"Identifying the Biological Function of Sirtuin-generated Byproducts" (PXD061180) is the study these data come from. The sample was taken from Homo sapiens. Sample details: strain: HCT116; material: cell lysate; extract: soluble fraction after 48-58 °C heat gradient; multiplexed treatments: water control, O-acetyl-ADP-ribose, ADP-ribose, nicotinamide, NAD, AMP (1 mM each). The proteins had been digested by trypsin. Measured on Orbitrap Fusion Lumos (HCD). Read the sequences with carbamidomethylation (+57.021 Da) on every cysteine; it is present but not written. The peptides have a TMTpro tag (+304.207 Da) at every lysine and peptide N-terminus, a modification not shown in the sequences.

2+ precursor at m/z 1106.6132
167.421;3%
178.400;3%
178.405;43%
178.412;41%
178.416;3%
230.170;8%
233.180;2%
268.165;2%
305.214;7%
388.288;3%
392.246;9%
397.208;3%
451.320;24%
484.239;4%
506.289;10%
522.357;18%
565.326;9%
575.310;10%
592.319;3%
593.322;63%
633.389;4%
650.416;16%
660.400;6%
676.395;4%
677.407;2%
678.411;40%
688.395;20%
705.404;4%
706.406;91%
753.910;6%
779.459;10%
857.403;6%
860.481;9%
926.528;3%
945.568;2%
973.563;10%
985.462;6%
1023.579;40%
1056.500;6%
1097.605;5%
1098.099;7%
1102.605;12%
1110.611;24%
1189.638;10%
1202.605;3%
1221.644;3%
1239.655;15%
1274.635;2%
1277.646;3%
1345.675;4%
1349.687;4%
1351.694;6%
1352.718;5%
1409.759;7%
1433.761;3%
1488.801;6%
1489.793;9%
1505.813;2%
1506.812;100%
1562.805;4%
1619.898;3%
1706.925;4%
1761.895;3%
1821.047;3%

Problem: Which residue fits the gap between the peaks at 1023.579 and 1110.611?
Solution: The match is serine (S): gap 87.032, residue mass 87.032.

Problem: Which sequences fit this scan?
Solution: SNSIPGIESPFEQAK, 99%

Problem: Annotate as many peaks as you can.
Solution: 268.165 internal-IPG; 305.214 cleaved tag; 392.246 b1; 397.208 internal-PGIE; 451.320 y1; 484.239 internal-PGIES; 506.289 b2; 522.357 y2; 565.326 a3; 575.310 b3-H2O; 593.322 b3; 633.389 y3-NH3; 650.416 y3; 678.411 a4; 688.395 b4-H2O; 706.406 b4; 753.910 y11 2+; 779.459 y4; 860.481 b6; 926.528 y5; 945.568 a7; 973.563 b7; 1023.579 y6; 1097.605 precursor-H2O 2+; 1098.099 precursor-NH3 2+; 1102.605 b8; 1110.611 y7; 1189.638 b9; 1221.644 y8-H2O; 1239.655 y8; 1409.759 y10; 1433.761 b11; 1488.801 y11-H2O; 1489.793 y11-NH3; 1506.812 y11; 1562.805 b12; 1619.898 y12; 1706.925 y13; 1761.895 b14